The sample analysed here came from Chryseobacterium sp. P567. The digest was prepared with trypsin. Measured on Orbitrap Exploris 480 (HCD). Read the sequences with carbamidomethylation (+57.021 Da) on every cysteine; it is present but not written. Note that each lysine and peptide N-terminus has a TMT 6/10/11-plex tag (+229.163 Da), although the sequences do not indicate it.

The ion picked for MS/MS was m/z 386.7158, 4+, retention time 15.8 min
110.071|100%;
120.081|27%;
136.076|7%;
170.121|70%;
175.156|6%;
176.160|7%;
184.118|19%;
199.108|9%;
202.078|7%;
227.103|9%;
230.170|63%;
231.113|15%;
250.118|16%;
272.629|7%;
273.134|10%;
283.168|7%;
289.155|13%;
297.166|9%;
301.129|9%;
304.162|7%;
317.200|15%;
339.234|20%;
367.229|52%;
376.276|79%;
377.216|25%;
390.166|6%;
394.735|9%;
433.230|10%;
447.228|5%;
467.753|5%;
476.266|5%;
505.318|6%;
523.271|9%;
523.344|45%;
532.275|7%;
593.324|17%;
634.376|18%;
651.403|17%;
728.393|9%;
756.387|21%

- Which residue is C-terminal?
  K, that is, lysine.

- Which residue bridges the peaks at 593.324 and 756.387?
  Gap 163.063: tyrosine (Y), residue mass 163.063.

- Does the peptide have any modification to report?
  No, none.

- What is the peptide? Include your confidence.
  HPEYHQFK
Confidence: 99%

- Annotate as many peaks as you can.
  110.071 imm. H, 376.276 y1, 230.170 cleaved tag, 367.229 b1, 523.344 y2, 120.081 imm. F, 756.387 b4, 339.234 a1, 184.118 b1^2, 634.376 y3-NH3, 593.324 b3, 651.403 y3, 273.134 int YH-CO, 297.166 b3^2, 301.129 int YH, 227.103 int PE, 199.108 int PE-CO, 394.735 y4^2, 728.393 a4, 136.076 imm. Y, 532.275 y6-NH3^2, 390.166 int PEY, 447.228 b5^2, 476.266 y5^2, 467.753 y5-NH3^2